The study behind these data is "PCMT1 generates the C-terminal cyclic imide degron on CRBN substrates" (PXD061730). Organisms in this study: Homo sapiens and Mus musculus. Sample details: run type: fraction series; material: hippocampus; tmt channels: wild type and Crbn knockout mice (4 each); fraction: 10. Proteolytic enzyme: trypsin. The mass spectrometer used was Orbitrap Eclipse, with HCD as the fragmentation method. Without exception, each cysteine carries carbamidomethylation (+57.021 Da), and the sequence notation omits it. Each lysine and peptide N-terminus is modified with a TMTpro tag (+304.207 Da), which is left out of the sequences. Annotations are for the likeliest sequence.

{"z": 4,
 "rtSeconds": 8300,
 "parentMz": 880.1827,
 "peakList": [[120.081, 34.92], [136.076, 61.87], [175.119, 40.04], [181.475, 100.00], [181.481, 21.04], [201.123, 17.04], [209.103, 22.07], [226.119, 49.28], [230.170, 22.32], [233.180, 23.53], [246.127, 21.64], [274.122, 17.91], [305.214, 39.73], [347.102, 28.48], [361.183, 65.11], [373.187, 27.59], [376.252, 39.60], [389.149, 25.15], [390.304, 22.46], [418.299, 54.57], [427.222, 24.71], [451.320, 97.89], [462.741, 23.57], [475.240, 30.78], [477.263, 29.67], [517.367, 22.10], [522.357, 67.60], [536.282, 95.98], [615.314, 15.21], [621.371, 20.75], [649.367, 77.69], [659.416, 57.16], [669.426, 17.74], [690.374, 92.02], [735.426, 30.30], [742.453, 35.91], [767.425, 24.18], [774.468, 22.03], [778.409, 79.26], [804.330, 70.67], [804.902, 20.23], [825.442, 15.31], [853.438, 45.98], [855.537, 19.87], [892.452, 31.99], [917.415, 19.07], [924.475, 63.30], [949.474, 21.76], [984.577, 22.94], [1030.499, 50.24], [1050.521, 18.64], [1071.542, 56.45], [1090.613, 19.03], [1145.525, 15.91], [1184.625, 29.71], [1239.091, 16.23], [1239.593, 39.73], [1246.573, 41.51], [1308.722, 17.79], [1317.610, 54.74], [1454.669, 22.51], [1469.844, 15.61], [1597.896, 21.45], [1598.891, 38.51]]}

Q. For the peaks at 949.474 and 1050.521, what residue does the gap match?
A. The residue matching the gap of 101.047 is threonine (T), residue mass 101.048.

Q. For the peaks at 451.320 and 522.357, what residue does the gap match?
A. Between the peaks lies a gap of 71.037, matching alanine (A), for which the residue mass is 71.037.

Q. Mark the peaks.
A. 451.320 y1+ +K, 522.357 y2+ +A, 659.416 y3+ +H, 1308.722 y8+, 767.425 y10++ +PQ, 376.252 b1+ +A, 536.282 b2+ +C, 649.367 b3+ +I, 778.409 b4+ +E, 892.452 b5+ +N, 949.474 b6+ +G, 1050.521 b7+ +T, 742.453 y4-CH4SO+, 855.537 y5-CH4SO+, 984.577 y6-CH4SO+, 1469.844 y10-CH4SO+, 735.426 y10-CH4SO++, 1598.891 y11-CH4SO+, 621.371 a3+, 347.102 int(CGE), 373.187 int(PQF), 389.149 int(CID), 615.314 int(PQFLE), 120.081 Imm-F, 305.214 cleaved tag

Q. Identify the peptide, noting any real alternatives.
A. ACIENGTSCIDICGEPQFLELM(ox)HAK, 99%

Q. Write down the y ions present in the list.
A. y1, y2, y3, y8 and y10.

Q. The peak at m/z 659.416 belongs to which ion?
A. m/z 659.416 is identified as y3+, representing the last 3 residues (HAK), charge 1+.

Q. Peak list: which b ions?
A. b1, b2, b3, b4, b5, b6 and b7.